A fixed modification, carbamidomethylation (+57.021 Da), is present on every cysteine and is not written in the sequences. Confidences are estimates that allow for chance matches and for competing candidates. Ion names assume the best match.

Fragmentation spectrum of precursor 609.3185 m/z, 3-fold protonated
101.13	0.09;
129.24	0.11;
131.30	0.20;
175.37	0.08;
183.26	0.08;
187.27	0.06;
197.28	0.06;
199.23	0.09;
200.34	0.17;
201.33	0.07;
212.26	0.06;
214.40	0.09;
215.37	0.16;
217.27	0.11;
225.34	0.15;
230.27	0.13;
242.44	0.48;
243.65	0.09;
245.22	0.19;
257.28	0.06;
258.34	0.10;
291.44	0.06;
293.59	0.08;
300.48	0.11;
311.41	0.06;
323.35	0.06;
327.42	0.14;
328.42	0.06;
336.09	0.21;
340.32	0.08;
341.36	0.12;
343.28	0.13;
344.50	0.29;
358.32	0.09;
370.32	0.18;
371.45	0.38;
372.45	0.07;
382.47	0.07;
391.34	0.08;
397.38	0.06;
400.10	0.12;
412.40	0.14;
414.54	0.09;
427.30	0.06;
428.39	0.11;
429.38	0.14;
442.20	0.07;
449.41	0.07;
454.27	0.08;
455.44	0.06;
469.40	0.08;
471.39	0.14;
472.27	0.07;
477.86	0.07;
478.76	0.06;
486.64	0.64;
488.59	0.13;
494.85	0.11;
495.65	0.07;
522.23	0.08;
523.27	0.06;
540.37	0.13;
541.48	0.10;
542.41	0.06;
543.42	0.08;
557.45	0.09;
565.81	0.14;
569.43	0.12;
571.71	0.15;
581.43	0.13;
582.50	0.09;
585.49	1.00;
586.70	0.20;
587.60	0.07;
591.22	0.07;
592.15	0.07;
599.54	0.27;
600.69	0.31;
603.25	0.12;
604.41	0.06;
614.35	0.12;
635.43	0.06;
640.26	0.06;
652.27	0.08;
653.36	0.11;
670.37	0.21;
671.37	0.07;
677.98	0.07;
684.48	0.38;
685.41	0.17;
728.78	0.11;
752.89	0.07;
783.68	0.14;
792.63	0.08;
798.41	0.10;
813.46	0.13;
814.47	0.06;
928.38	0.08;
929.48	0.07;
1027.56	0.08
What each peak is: 175.37 y(1) +R | 486.64 y(4) +LPT | 599.54 y(5) +L | 300.48 y(5)^2 | 728.78 y(13)^2 | 792.63 y(14)^2 +K | 371.45 b(3) +EIK | 258.34 y(2)-H2O | 225.34 b(2)-H2O | 215.37 a(2) | 614.35 b(5) or b(11)^2 | 372.45 b(3) M+1
Plausible peptides:
1. EIKDQGAQMEPLLPTR (firm, 99%)
PTMs: none
Elemental formula: C78H132N22O26S
Theoretical neutral mass: 1824.9404 Da
Matched intensity: 18%
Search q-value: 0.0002
From protein: Sodium-driven chloride bicarbonate exchanger (Slc4a10, Q5DTL9)
Protein's organism: Mus musculus
Precursor neutral mass: 1824.934 Da

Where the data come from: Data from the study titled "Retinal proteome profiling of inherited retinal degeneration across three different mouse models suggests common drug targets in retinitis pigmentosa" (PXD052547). Organism of origin: Mus musculus. The peptides come from proteins digested with trypsin. Which instrument and fragmentation? Orbitrap Fusion Lumos and HCD. MS2 resolution: low (0.5 m/z tolerance).